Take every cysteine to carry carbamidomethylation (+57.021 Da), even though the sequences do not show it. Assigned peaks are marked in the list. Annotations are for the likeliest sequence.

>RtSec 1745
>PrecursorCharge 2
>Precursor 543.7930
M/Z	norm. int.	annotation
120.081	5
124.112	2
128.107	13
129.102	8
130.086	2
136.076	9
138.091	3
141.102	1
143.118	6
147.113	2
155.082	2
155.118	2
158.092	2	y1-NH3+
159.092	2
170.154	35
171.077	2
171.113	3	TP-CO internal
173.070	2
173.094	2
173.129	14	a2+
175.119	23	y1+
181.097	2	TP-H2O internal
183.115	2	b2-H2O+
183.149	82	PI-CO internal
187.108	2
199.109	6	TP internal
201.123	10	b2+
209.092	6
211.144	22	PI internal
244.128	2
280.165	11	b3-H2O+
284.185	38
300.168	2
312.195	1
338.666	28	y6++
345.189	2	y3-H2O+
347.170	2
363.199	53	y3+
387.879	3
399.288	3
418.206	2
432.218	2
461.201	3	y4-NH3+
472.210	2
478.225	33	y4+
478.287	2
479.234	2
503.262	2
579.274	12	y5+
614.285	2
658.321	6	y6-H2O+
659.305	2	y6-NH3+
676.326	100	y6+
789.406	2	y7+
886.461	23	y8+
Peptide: VTPIPTDSTR (prob. 99%)
Explained intensity: 73%; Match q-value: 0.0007; Peptide ends: one end was not made by the enzyme; Order not shown by the fragments: V1-T2, S8-T9

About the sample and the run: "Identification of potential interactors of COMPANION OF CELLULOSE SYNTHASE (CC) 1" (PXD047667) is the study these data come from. Sample from Arabidopsis thaliana. Recorded for this sample: material: seedlings; time: 10 days growth; medium: liquid half-strength Murashige and Skoog with 1% sucrose; extract: microsomal fraction, anti-GFP immunoprecipitation. enzyme=trypsin. MS instrument: Q Exactive HF | fragmentation: HCD.